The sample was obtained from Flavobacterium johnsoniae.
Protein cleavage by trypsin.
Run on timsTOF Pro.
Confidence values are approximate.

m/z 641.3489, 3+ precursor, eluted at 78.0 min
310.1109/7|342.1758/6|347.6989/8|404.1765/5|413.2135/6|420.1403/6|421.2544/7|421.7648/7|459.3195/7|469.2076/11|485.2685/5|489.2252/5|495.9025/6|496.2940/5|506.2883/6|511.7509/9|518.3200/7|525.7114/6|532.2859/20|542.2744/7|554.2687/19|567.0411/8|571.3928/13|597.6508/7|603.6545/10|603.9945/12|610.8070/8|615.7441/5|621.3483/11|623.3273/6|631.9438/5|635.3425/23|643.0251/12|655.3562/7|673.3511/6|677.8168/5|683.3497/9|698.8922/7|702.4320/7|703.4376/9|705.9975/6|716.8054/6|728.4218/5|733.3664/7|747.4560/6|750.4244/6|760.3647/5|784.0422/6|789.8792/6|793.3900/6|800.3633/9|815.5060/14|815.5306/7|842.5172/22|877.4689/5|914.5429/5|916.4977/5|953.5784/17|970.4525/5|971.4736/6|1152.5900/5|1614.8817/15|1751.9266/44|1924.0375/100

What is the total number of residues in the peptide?
Residues: 17.

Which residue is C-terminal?
Arginine (R).

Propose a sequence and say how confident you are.
LGHDFIGTEHLMLGILR (confidence 99%)

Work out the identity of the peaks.
342.1758 (b6(2+)) | 554.2687 (b10(2+)) | 571.3928 (y5) | 603.6545 (y16(3+)) | 603.9945 (y16(3+) isotope) | 610.8070 (b11(2+)) | 635.3425 (p-H2O(3+)) | 655.3562 (a6) | 683.3497 (b6) | 702.4320 (y6) | 750.4244 (y13(2+)) | 815.5060 (y7) | 970.4525 (b9) | 1614.8817 (y14) | 1751.9266 (y15)